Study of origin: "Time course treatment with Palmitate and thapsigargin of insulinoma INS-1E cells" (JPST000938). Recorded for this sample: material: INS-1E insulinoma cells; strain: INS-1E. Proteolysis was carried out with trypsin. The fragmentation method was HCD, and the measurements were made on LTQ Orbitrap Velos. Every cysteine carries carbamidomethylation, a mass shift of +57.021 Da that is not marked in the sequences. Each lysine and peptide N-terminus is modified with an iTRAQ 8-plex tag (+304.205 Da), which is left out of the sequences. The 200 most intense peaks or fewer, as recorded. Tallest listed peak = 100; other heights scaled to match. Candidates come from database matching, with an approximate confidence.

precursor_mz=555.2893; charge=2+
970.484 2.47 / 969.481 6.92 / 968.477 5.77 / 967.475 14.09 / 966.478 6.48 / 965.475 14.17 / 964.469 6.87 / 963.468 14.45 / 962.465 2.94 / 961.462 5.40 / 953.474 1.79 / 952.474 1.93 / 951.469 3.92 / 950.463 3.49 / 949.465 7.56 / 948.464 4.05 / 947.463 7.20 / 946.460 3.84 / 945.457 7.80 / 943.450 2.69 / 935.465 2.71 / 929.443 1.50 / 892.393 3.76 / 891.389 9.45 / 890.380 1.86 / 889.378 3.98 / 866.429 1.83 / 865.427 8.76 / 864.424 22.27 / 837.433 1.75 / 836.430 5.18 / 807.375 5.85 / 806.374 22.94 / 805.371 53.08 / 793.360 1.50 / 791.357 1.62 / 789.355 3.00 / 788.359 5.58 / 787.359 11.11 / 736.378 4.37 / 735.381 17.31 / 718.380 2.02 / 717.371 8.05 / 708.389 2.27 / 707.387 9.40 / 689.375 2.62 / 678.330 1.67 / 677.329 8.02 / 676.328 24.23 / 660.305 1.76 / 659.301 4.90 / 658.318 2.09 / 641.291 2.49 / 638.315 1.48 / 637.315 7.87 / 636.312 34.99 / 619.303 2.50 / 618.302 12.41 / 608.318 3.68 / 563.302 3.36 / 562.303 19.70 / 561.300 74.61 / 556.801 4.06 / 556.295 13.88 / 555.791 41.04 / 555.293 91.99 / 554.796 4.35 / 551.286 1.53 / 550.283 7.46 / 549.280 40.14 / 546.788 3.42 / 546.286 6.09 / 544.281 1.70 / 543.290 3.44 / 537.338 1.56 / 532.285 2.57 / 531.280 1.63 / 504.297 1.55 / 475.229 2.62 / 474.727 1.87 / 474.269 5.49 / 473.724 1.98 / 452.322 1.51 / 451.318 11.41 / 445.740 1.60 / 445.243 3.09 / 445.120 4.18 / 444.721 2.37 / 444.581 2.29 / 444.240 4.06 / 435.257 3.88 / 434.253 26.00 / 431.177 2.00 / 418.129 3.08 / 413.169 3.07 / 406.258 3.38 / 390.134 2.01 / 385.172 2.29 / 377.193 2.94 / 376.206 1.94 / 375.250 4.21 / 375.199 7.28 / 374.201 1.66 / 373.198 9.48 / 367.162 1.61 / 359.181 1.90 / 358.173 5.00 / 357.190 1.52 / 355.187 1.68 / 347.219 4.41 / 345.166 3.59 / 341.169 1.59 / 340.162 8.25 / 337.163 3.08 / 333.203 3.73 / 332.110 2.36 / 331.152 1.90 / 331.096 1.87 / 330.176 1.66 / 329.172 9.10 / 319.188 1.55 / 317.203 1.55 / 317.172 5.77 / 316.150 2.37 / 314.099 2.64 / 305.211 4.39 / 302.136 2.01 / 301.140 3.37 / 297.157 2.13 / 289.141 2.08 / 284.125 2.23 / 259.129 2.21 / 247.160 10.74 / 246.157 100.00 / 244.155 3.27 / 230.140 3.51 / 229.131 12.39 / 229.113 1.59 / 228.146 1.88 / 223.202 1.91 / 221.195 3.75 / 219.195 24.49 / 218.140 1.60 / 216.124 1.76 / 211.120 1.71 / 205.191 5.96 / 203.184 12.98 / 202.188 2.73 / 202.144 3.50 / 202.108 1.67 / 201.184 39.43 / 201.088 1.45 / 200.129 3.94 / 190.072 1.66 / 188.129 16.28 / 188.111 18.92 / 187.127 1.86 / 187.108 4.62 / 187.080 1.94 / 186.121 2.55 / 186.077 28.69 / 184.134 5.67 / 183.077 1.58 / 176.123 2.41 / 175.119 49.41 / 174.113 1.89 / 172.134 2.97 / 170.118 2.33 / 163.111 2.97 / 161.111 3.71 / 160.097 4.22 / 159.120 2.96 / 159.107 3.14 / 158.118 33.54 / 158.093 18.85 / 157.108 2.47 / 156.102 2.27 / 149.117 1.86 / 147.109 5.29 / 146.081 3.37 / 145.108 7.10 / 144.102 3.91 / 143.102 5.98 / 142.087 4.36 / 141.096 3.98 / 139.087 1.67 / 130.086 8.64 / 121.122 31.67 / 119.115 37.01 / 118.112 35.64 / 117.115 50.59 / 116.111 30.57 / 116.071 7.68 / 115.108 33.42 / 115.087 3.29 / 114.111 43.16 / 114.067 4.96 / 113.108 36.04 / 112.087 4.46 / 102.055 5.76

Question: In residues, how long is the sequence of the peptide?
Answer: Residues: 7.

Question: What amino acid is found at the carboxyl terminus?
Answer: Arginine, R.

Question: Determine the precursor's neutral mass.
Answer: Taking the proton mass 1.00728 off the m/z and then multiplying by 2 gives 1108.564 Da.

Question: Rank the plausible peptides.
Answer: EDSVEAR
Est. probability: 0.99

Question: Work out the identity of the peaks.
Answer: imm E (102.055), imm R-17 (112.087), reporter ion (113.108), reporter ion (114.111), reporter ion (115.108), reporter ion (116.111), reporter ion (117.115), reporter ion (118.112), reporter ion (119.115), reporter ion (121.122), y1-18 (157.108), y1-17 (158.093), y1 (175.119), y1 iso1 (176.123), int(EA-18) (183.077), int(SV) (187.108), int(EA) (201.088), y2-18 (228.146), y2-17 (229.131), y2 (246.157), y2 iso1 (247.160), int(DSV-18) (284.125), int(DSV) (302.136), whole tag (305.211), int(SVE) (316.150), y3-18 (357.190), y3-17 (358.173), y3-17 iso1 (359.181), y3 (375.199), y3 iso1 (376.206), a1 (406.258), int(DSVE) (431.177), b1 (434.253), b1 iso1 (435.257), y4 (474.269), y5-18 (543.290), prec-18(2+) (546.286), prec-18(2+) iso1 (546.788), b2 (549.280), b2 iso1 (550.283), b2 iso2 (551.286), prec(2+) (555.293), prec(2+) iso1 (555.791), prec(2+) iso2 (556.295), prec(2+) iso3 (556.801), y5 (561.300), y5 iso1 (562.303), y5 iso2 (563.302), a3 (608.318), b3-18 (618.302), b3-18 iso1 (619.303), b3 (636.312), b3 iso1 (637.315), b3 iso2 (638.315), y6-18 (658.318), y6-17 (659.301), y6-17 iso1 (660.305), y6 (676.328), y6 iso1 (677.329), y6 iso2 (678.330), a4 (707.387), a4 iso1 (708.389), b4-18 (717.371), b4-18 iso1 (718.380), b4 (735.381), b4 iso1 (736.378), a5 (836.430), a5 iso1 (837.433), b5 (864.424), b5 iso1 (865.427), b5 iso2 (866.429), b6 (935.465)